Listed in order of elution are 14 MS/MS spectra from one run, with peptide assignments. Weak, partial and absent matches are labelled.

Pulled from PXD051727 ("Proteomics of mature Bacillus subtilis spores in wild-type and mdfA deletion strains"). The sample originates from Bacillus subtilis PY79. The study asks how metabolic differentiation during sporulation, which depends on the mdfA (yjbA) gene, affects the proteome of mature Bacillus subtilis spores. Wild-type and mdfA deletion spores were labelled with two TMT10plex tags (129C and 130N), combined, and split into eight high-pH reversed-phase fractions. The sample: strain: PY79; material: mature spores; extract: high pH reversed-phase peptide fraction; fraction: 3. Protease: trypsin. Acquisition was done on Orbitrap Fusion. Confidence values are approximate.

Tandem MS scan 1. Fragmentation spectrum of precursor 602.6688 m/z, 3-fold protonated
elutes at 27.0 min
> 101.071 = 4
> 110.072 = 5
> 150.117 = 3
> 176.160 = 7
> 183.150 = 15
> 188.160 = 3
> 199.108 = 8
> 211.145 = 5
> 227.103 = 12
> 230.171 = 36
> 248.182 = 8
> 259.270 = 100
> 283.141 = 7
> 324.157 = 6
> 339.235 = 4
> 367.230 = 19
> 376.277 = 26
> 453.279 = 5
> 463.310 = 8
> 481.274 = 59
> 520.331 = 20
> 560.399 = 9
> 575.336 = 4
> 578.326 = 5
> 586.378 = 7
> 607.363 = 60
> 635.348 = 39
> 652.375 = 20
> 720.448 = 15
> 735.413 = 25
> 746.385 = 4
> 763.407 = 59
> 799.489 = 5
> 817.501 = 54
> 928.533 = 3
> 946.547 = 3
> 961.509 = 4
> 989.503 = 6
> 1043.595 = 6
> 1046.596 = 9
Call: (tmt)-HNPGQPEPLSGSK(tmt)
Estimated confidence: very high, 99%
Ion assignments:
376.277  y1
463.310  y2
520.331  y3
607.363  y4
720.448  y5
817.501  y6
946.547  y7
1043.595  y8
367.230  b1
481.274  b2
578.326  b3
635.348  b4
763.407  b5
989.503  b7
799.489  y6-H2O
928.533  y7-H2O
746.385  b5-NH3
339.235  a1
453.279  a2
735.413  a5
961.509  a7
183.150  internal-PL-CO
199.108  internal-PE-CO
211.145  internal-PL
227.103  internal-PE
283.141  internal-PGQ
324.157  internal-PEP
101.071  imm Q
110.072  imm H
230.171  tag ion

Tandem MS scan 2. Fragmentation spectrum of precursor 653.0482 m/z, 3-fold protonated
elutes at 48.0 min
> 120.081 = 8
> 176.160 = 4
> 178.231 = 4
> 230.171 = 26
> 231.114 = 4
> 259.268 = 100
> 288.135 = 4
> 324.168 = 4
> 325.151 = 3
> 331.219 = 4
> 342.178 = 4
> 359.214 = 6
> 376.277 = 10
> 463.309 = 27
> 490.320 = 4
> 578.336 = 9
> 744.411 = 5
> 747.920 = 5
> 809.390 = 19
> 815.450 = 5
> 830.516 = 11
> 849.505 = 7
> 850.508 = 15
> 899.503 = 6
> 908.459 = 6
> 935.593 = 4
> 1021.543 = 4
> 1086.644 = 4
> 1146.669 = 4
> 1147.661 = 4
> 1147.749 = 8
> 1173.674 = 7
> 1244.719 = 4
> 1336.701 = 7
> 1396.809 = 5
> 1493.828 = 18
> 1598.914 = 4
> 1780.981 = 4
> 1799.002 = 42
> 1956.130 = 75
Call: (tmt)-ETYADVIK(tmt)N(deam)SK(tmt) isolated at M+1
Estimated confidence: high, 90%
Ion assignments:
376.277  y1
463.309  y2
578.336  y3
935.593  y4
1147.749  y6
359.214  b1
809.390  b5
908.459  b6
1021.543  b7
1493.828  b9
331.219  a1
1956.130  parent
230.171  tag ion

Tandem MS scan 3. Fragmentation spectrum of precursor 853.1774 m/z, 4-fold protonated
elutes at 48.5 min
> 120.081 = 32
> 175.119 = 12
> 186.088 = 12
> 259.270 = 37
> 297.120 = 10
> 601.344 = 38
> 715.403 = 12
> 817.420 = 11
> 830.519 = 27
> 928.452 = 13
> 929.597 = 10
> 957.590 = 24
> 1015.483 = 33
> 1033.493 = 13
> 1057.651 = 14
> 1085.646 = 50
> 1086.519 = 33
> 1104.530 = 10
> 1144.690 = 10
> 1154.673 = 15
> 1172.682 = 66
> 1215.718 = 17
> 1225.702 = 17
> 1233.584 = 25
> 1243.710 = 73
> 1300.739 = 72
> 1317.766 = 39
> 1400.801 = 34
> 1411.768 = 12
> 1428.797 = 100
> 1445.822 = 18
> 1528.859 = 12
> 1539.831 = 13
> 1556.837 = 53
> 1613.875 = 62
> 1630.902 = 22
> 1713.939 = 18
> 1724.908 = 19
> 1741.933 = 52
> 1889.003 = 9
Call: not identified

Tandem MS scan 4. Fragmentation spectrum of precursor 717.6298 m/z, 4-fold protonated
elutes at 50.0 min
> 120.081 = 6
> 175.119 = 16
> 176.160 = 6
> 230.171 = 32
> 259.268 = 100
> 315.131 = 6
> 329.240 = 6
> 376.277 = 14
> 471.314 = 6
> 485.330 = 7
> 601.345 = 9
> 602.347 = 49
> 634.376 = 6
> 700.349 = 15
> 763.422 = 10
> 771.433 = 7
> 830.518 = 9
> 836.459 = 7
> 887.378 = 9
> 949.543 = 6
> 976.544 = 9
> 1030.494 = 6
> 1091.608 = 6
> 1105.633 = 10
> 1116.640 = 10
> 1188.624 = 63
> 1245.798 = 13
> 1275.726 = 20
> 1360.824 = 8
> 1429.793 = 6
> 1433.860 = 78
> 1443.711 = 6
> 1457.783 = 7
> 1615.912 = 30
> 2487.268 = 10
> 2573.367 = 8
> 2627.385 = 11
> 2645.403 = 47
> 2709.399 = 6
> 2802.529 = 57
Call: (tmt)-GAIYEGRPN(deam)GM(ox)N(deam)DVK(tmt)NEVAK(tmt)
Estimated confidence: moderate, 70%
Could also be: (tmt)-GAIYEGRPN(deam)GM(ox)NDVK(tmt)NEVAK(tmt) isolated at M+1 [very low, 15%]
Either deamidation, or the instrument picked a heavier isotope.
Ion assignments under the best match:
376.277  y1
1245.798  y7
1360.824  y8
471.314  b3
634.376  b4
763.422  b5
976.544  b7
1188.624  b9
1615.912  y11-CH4SO
1443.711  b12-CH4SO
230.171  tag ion

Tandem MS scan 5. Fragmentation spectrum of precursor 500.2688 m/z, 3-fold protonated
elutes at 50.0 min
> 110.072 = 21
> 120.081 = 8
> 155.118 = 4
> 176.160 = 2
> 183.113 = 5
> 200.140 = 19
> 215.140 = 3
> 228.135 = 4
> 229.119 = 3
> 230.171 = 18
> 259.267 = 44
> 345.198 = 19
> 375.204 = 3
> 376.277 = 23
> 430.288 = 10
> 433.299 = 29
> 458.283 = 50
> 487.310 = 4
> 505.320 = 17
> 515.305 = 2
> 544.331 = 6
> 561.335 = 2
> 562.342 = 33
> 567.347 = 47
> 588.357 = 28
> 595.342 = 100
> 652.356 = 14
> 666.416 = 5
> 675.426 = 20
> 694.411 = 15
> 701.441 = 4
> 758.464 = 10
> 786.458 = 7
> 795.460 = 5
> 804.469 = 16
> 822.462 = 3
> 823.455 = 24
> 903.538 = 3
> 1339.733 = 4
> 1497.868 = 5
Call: NLFSSQGIM(ox)EK(tmt)
Estimated confidence: moderate, 75%
Ion assignments:
376.277  y1
505.320  y2
652.356  y3
822.462  y5
228.135  b2
375.204  b3
487.310  y2-H2O
588.357  y3-CH4SO
701.441  y4-CH4SO
758.464  y5-CH4SO
200.140  a2
120.081  imm F
230.171  tag ion

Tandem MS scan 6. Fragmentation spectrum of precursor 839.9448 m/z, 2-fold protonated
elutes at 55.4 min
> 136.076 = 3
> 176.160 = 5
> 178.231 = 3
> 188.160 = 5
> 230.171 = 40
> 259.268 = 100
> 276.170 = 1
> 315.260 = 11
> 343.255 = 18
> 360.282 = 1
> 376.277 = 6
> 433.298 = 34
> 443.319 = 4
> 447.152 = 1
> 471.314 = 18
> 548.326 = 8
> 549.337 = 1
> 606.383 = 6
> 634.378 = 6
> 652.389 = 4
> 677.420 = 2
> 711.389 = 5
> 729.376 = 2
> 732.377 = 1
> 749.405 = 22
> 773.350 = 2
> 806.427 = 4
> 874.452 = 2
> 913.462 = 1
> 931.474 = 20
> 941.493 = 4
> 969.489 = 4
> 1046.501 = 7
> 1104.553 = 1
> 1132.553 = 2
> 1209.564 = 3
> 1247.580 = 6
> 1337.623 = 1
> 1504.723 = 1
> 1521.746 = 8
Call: (tmt)-LQYNGYYN(deam)GK(tmt)
Estimated confidence: low, 50%
Could also be: (tmt)-LQYN(deam)GYYNGK(tmt) [low, 45%]
These differ only in where the modification sits.
Ion assignments under the best match:
376.277  y1
433.298  y2
548.326  y3
711.389  y4
874.452  y5
931.474  y6
343.255  b1
471.314  b2
634.378  b3
315.260  a1
443.319  a2
606.383  a3
136.076  imm Y
230.171  tag ion

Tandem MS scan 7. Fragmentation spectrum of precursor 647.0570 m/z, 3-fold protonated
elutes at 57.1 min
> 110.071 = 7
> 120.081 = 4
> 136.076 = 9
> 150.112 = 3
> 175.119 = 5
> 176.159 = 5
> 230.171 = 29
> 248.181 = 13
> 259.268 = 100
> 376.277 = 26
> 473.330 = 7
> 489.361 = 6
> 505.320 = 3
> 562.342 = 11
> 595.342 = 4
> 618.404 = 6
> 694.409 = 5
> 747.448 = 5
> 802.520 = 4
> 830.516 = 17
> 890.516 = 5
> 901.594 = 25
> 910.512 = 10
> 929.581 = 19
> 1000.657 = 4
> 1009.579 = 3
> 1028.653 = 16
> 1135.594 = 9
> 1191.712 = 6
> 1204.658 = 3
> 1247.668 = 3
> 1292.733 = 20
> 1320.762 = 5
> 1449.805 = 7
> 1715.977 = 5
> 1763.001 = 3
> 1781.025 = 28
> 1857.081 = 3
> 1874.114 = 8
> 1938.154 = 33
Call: (tmt)-EK(tmt)NVVYEEIK(tmt) isolated at M+1
Estimated confidence: very high, 99%
Ion assignments:
376.277  y1
489.361  y2
618.404  y3
747.448  y4
910.512  y5
1009.579  y6
830.516  b3
929.581  b4
1028.653  b5
1191.712  b6
1320.762  b7
1449.805  b8
802.520  a3
901.594  a4
1000.657  a5
1938.154  parent
136.076  imm Y
230.171  tag ion

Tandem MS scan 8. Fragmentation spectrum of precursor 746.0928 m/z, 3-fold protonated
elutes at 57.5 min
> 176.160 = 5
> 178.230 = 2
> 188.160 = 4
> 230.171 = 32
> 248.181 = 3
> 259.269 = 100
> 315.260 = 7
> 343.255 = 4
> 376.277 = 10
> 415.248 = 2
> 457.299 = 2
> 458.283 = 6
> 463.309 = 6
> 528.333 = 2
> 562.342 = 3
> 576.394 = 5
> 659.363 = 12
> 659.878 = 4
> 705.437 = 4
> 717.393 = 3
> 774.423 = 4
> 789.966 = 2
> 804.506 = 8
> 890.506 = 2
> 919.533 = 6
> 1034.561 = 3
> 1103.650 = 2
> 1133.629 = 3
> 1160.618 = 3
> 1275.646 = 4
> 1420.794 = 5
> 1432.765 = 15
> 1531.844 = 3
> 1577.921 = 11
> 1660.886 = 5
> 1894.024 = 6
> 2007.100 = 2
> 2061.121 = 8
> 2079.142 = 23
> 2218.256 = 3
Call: (tmt)-INSN(deam)SK(tmt)VDDVELSK(tmt)
Estimated confidence: moderate, 70%
Could also be: (tmt)-IN(deam)SNSK(tmt)VDDVELSK(tmt) [very low, 25%]
These differ only in where the modification sits.
Ion assignments under the best match:
376.277  y1
463.309  y2
576.394  y3
705.437  y4
804.506  y5
919.533  y6
1034.561  y7
1133.629  y8
1577.921  y10
1894.024  y13
343.255  b1
457.299  b2
659.363  b4
1103.650  b6
1432.765  b9
1531.844  b10
1660.886  b11
315.260  a1
230.171  tag ion

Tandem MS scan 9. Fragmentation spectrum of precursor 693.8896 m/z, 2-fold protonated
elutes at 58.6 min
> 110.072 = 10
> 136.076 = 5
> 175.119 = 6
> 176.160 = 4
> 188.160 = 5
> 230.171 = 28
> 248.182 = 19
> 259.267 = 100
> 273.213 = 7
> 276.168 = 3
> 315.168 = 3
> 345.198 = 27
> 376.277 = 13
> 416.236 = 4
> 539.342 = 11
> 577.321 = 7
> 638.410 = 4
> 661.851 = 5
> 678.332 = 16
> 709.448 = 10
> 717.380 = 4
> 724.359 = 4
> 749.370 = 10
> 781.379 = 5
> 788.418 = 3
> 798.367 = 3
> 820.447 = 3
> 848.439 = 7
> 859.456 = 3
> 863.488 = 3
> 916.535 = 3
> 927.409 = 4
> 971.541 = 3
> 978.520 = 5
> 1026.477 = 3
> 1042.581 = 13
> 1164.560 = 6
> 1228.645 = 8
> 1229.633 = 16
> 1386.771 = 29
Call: (tmt)-N(deam)AFDAVYK(tmt)
Estimated confidence: very high, 99%
Ion assignments:
376.277  y1
539.342  y2
638.410  y3
709.448  y4
971.541  y6
1042.581  y7
345.198  b1
416.236  b2
678.332  b4
749.370  b5
848.439  b6
820.447  a6
1386.771  parent
136.076  imm Y
230.171  tag ion

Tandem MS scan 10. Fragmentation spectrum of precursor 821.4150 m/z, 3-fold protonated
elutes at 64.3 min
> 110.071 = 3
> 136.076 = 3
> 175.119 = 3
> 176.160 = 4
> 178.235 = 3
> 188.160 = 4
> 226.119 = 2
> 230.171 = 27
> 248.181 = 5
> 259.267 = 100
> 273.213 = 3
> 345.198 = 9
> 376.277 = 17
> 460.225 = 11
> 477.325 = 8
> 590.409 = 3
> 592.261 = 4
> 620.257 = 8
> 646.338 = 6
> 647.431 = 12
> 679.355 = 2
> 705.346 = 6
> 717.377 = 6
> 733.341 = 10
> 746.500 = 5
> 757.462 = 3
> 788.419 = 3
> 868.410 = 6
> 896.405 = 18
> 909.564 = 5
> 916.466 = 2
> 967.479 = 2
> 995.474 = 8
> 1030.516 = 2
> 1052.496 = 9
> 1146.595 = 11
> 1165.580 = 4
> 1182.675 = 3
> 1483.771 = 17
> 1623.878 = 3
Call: (tmt)-GSAGSGAAQNIGDPQEIFQAGTR isolated at M+1
Estimated confidence: high, 90%
Ion assignments:
175.119  y1
679.355  y6
1146.595  y10
646.338  b6
717.377  b7
788.419  b8
916.466  b9
1030.516  b10
230.171  tag ion

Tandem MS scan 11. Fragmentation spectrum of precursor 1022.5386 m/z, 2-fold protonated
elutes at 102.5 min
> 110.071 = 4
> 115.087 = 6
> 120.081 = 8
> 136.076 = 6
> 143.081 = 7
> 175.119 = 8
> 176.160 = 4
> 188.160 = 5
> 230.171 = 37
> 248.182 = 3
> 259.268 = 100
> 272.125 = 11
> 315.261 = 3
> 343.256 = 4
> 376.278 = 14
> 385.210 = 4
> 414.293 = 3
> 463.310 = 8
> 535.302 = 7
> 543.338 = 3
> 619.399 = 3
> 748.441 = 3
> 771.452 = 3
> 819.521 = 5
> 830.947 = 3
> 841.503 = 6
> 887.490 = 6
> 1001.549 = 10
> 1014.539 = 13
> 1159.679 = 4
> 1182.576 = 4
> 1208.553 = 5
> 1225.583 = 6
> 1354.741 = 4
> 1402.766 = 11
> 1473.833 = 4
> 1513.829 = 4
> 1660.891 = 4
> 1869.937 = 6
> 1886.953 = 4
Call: (tmt)-LAYNENVFDEAFILR isolated at M+1
Estimated confidence: low, 40%
Could also be: (tmt)-LAYN(deam)ENVFDEAFILR [very low, 5%]; (tmt)-LAYNEN(deam)VFDEAFILR [very low, 5%]
Ion assignments under the best match:
175.119  y1
619.399  y5
748.441  y6
343.256  b1
414.293  b2
315.261  a1
120.081  imm F
136.076  imm Y
230.171  tag ion

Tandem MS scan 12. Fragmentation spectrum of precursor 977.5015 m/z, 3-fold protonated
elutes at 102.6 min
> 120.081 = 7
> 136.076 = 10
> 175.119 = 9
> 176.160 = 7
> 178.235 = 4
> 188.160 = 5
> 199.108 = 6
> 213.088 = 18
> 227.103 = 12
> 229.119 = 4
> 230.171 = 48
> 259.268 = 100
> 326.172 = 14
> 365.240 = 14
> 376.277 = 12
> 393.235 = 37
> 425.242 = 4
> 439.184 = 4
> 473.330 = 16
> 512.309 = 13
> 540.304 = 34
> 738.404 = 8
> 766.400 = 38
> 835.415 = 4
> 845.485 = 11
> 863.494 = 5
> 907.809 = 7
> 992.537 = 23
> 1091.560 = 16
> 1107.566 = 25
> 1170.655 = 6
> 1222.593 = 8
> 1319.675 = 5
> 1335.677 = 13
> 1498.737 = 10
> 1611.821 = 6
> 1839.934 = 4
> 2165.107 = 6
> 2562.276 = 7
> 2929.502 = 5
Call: (tmt)-YFPEPDLVELYIDDEW(ox)K(tmt)ER
Estimated confidence: moderate, 75%
Ion assignments:
175.119  y1
863.494  y4
992.537  y5
1107.566  y6
1222.593  y7
1335.677  y8
1498.737  y9
1611.821  y10
1839.934  y12
2165.107  y15
393.235  b1
540.304  b2
766.400  b4
1091.560  b7
1319.675  b9
845.485  y4-H2O
365.240  a1
512.309  a2
738.404  a4
199.108  internal-PE-CO
213.088  internal-PD
227.103  internal-PE
229.119  internal-DL
326.172  internal-PDL
425.242  internal-PDLV
439.184  internal-PEPD
120.081  imm F
136.076  imm Y
230.171  tag ion

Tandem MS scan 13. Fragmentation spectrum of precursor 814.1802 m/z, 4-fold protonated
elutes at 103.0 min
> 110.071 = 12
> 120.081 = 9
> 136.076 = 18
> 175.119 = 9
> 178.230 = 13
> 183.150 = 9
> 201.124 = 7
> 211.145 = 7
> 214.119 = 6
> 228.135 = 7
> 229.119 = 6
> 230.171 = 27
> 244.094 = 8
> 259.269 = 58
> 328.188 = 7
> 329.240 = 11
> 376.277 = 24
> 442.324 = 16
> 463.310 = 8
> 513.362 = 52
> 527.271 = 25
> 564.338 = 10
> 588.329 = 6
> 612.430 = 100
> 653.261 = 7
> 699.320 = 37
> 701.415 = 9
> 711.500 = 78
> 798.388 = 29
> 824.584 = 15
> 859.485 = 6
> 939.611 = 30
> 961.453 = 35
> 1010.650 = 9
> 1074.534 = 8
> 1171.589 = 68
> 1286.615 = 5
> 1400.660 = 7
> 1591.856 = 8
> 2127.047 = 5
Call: (tmt)-VLAVVLDAGTNQESLLNDPLYVGN(deam)QHSR isolated at M+1
Estimated confidence: low, 50%
Could also be: (tmt)-VLAVVLDAGTN(deam)QESLLNDPLYVGN(deam)QHSR [very low, 25%]; (tmt)-VLAVVLDAGTNQ(deam)ESLLNDPLYVGN(deam)QHSR [very low, 5%]
Ion assignments under the best match:
175.119  y1
527.271  y4
699.320  y6
798.388  y7
961.453  y8
1074.534  y9
1171.589  y10
1286.615  y11
1400.660  y12
329.240  b1
442.324  b2
513.362  b3
612.430  b4
711.500  b5
824.584  b6
939.611  b7
1010.650  b8
183.150  internal-PL-CO
201.124  internal-SL
211.145  internal-PL
228.135  internal-LN
229.119  internal-LD
244.094  internal-N(deam)Q
328.188  internal-VLD
110.071  imm H
136.076  imm Y
230.171  tag ion

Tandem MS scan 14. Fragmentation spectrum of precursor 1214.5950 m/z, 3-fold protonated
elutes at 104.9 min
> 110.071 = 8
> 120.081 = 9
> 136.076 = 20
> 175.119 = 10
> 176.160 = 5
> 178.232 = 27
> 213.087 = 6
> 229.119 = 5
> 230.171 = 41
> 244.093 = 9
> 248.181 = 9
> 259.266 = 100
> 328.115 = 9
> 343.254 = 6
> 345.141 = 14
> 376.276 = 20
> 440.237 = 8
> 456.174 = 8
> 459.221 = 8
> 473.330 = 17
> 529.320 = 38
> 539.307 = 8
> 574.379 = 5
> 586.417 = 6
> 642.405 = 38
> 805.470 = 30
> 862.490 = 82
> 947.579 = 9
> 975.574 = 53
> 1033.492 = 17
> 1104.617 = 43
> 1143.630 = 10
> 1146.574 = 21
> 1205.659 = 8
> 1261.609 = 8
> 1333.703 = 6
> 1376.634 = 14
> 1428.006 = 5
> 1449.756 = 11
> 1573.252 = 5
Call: (tmt)-LADIYGIETQDIYAIGDSPN(deam)DLSMFEVAGHR isolated at M+1
Estimated confidence: moderate, 80%
Could also be: (tmt)-LADIYGIETQ(deam)DIYAIGDSPNDLSMFEVAGHR isolated at M+1 [very low, 5%]
Ion assignments under the best match:
175.119  y1
440.237  y4
539.307  y5
1033.492  y9
1146.574  y10
1261.609  y11
1376.634  y12
343.254  b1
529.320  b3
642.405  b4
805.470  b5
862.490  b6
975.574  b7
1104.617  b8
1205.659  b9
947.579  a7
213.087  internal-PN(deam)
229.119  internal-DI
244.093  internal-QD
328.115  internal-PN(deam)D
345.141  internal-TQD
110.071  imm H
120.081  imm F
136.076  imm Y
230.171  tag ion